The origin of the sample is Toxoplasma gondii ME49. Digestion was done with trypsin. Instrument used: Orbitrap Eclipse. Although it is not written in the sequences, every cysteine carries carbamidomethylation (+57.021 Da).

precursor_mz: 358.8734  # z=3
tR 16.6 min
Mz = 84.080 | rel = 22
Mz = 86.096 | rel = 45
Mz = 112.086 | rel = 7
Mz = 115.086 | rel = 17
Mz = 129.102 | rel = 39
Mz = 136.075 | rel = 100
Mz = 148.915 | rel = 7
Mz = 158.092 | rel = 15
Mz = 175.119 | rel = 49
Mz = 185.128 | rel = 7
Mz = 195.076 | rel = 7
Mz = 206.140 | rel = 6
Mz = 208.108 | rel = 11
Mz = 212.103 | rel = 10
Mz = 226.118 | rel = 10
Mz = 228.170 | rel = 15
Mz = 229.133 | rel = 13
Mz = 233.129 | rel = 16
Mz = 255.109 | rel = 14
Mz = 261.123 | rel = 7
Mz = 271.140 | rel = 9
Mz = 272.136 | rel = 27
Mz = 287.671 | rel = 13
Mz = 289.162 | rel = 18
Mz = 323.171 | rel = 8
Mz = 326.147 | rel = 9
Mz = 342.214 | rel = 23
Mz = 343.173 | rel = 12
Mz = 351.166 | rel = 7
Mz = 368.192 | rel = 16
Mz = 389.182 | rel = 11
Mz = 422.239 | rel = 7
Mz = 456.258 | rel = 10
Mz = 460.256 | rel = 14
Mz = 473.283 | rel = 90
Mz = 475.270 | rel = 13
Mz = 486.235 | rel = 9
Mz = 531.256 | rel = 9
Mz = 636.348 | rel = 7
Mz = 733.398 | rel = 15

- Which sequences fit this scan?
  1. VKNPYLANR, near certain, 98%

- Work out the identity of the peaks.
  y1+ 175.119; y2+ 289.162; y4+ 473.283; y5+ 636.348; y6+ 733.398; b2+ 228.170; b3+ 342.214; y1-NH3+ 158.092; y2-NH3+ 272.136; y3-NH3+ 343.173; y4-NH3+ 456.258; b4-NH3+ 422.239; internal LA 185.128; internal NP 212.103; internal PY-CO 233.129; internal PY 261.123; immonium K-NH3 84.080; immonium L/I 86.096; immonium R-NH3 112.086; immonium Y 136.075

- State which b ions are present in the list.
  b2 and b3.

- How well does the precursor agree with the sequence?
  Computed m/z 358.8733, giving +0.2 ppm error.